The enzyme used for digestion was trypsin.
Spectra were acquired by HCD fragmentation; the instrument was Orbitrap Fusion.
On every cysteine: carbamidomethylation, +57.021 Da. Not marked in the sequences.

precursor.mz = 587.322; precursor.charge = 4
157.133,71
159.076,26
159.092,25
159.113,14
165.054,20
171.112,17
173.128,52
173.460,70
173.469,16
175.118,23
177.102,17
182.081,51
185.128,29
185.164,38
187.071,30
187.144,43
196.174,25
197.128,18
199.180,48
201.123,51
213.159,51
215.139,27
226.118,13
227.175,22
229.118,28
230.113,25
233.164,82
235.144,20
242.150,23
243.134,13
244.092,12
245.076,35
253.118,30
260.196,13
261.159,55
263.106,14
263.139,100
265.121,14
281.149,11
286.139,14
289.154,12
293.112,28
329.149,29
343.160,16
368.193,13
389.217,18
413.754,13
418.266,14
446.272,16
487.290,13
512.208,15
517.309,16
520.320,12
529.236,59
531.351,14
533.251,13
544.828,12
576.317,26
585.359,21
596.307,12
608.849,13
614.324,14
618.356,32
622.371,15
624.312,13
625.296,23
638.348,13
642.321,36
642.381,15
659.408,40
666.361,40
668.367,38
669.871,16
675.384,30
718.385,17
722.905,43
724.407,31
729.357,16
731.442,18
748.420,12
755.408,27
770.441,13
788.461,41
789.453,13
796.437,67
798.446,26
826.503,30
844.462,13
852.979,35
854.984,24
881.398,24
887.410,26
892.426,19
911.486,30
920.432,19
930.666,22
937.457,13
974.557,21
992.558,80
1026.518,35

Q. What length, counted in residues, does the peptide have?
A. Its length is 21 residues.

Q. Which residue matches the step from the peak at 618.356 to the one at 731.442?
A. Between the peaks lies a gap of 113.086, matching leucine or isoleucine (L/I), for which the residue mass is 113.084.

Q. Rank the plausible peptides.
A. TQQNGIIFIDEIDKITAGNKK (99%)

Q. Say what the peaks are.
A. b2 = 230.113, y4 = 446.272, b5-NH3 = 512.208, y5 = 517.309, b5 = 529.236, y11 2+ = 608.849, a6 = 614.324, y6 = 618.356, b6-H2O = 624.312, b6-NH3 = 625.296, b6 = 642.321, y12 2+ = 666.361, y13 2+ = 722.905, y7 = 731.442, b7 = 755.408, y14 2+ = 796.437, y15-NH3 2+ = 844.462, y15 2+ = 852.979, y9 = 974.557